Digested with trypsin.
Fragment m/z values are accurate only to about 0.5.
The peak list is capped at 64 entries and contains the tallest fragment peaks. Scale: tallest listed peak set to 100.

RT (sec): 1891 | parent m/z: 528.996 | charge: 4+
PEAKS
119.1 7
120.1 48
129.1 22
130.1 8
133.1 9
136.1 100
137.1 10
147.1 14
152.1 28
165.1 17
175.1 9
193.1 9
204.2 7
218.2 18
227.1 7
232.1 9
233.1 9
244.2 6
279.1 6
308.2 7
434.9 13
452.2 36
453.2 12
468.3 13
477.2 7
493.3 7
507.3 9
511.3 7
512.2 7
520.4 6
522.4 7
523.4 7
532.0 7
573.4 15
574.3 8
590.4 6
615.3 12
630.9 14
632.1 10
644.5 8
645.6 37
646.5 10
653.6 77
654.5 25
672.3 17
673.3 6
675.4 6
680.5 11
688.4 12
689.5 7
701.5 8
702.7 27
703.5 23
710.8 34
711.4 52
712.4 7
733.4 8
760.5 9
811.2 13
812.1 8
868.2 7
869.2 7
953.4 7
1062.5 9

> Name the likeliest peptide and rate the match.
FC[Carbamidomethyl]ANTC[Carbamidomethyl]VDC[Carbamidomethyl]RKPISADAK (0.99)

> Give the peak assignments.
y(1) 147.1
y(2) 218.2
y(7) 701.5
y(10)++ 573.4
y(11)++ 630.9
y(12)++ 680.5
y(13)++ 760.5
y(13)+++ 507.3
y(14)++ 811.2
y(15)++ 868.2
b(2) 308.2
y(1)-H2O 129.1
Imm-F 120.1

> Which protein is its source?
Four and a half LIM domains protein 1 (Fhl1, P97447), residues 35 to 52.

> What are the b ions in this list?
b2.

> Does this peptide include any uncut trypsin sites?
Yes: after R10 (1 in all).